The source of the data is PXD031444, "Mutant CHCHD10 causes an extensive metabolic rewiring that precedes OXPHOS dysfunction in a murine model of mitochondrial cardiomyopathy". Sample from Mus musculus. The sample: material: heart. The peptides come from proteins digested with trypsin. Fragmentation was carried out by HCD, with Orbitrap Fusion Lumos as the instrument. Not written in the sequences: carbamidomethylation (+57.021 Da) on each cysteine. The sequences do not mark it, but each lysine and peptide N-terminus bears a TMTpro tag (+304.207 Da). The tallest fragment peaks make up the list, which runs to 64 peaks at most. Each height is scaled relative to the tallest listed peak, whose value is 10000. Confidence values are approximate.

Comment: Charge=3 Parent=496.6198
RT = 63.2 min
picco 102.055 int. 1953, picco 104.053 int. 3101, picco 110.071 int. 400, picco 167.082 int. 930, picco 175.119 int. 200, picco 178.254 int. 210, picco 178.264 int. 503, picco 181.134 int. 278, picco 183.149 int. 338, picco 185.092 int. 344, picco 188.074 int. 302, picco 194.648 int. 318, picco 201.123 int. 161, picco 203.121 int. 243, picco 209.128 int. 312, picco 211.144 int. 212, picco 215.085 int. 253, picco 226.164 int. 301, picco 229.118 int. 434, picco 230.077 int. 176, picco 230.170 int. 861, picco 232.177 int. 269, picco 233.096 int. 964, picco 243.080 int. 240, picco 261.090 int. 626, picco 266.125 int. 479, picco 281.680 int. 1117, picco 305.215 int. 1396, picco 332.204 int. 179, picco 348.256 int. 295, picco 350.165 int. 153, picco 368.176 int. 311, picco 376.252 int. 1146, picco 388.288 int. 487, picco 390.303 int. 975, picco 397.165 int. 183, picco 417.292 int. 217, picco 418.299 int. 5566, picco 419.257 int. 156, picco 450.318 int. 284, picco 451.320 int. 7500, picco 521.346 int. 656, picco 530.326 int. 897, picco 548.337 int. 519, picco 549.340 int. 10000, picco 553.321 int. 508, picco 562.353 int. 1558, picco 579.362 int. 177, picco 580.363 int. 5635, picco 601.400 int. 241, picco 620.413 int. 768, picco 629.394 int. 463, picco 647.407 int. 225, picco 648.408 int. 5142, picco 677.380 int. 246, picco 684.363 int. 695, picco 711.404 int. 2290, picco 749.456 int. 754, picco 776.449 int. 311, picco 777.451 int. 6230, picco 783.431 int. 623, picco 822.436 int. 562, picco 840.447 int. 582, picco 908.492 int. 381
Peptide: LMVEMEK [confident]
Molecular formula: C53[13C]14H116N10[15N]4O18S2
Monoisotopic mass: 1486.8385 Da
Error: -0.6 ppm
Matched intensity: 80%
Backbone bonds with an ion: 6 of 6
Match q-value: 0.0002
Fragment assignments: {"y1+": 451.320, "y1++": 226.164, "y2+": 580.363, "y3+": 711.404, "y4+": 840.447, "b1+": 418.299, "b2+": 549.340, "b3+": 648.408, "b4+": 777.451, "b5+": 908.492, "y2-H2O+": 562.353, "y2-H2O++": 281.680, "y4-H2O+": 822.436, "a1+": 390.303, "a2+": 521.346, "a3+": 620.413, "a4+": 749.456, "int(VE-CO)": 201.123, "int(VE)": 229.118, "int(EM-CO)": 233.096, "int(EM-H2O)": 243.080, "int(EM)": 261.090, "Imm-E": 102.055, "Imm-M": 104.053, "whole tag": 305.215}